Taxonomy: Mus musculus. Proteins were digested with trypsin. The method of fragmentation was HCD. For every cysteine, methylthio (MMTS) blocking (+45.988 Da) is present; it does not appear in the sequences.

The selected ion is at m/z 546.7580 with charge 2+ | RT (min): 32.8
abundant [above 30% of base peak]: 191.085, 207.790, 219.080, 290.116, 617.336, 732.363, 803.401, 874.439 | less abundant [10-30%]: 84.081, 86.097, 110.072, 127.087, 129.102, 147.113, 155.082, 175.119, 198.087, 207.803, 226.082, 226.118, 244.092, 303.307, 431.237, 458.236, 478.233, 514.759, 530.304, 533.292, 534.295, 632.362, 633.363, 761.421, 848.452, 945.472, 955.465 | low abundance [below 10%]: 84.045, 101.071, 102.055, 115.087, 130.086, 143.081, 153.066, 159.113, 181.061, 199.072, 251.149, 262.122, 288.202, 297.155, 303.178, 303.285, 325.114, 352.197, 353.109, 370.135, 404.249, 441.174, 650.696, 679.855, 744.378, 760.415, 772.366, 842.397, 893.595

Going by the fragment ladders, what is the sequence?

Precursor record: m/z 546.7580 | charge 2+ | neutral mass 1091.501 Da.

y series, reading in from the C-terminus, initial value water plus a proton (19.018):
y1 175.119: +156.101 = R
y2 303.178: +128.059 = Q
y3 431.237: +128.059 = Q
y4 530.304: +99.067 = V
y5 617.336: +87.032 = S
y6 732.363: +115.027 = D
y7 803.401: +71.038 = A
y8 874.439: +71.038 = A
y9 945.472: +71.033 = A
Gap between the last y ion and the whole peptide (MH+): 147.04 = M(+15.99)

The b ions, taken from the N-terminus, build up from a proton (1.007):
b2 219.080: +218.073 = maybe A + M(+15.99), or M + S; order not shown
b3 290.116: +71.036 = A

This spectrum was matched to M(+15.99)AAADSVQQR, which has a computed mass of 1091.503 Da.

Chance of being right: 0.99
Peak labels: imm Q-NH3 at 84.045 | imm Q at 101.071 | internal AA-CO at 115.087 | internal AA at 143.081 | b2-CH4SO at 155.082 | y1 at 175.119 | a2 at 191.085 | b2 at 219.080 | b3-CH4SO at 226.118 | a3 at 262.122 | b3 at 290.116 | b4-CH4SO at 297.155 | y2 at 303.178 | y3 at 431.237 | precursor-CH4SO 2+ at 514.759 | y4 at 530.304 | y5 at 617.336 | y6 at 732.363 | y7 at 803.401 | y8 at 874.439 | y9 at 945.472
Likely interfering peptide: ENSGAVEASVK, charge 2, m/z 545.77; its peaks: y1 at 147.113 | b2 at 244.092 | y4 at 404.249 | y5 at 533.292 | y6 at 632.362 | y8 at 760.415